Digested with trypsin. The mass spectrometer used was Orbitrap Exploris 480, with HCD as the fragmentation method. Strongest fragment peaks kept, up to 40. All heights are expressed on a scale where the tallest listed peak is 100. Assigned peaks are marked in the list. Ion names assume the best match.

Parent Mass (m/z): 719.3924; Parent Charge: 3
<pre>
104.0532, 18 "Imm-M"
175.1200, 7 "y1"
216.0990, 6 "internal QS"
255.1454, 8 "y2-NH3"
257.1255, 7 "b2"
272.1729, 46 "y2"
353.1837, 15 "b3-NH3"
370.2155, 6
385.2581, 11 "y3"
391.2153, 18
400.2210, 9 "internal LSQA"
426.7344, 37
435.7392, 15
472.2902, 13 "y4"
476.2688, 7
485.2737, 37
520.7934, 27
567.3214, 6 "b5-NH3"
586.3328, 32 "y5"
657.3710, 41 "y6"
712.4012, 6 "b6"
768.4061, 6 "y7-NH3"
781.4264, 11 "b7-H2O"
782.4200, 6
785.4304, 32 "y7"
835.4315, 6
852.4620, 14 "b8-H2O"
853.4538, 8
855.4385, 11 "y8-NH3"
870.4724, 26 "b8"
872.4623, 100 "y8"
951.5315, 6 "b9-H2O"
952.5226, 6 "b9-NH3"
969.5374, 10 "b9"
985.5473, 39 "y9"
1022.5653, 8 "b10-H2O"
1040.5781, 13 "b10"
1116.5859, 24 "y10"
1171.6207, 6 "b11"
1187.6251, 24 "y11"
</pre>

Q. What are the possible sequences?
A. QQILTQSAVAMLSQANSLPR
Estimated probability: 99%

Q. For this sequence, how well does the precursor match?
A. The error is +6.2 ppm, given a calculated m/z of 719.3879.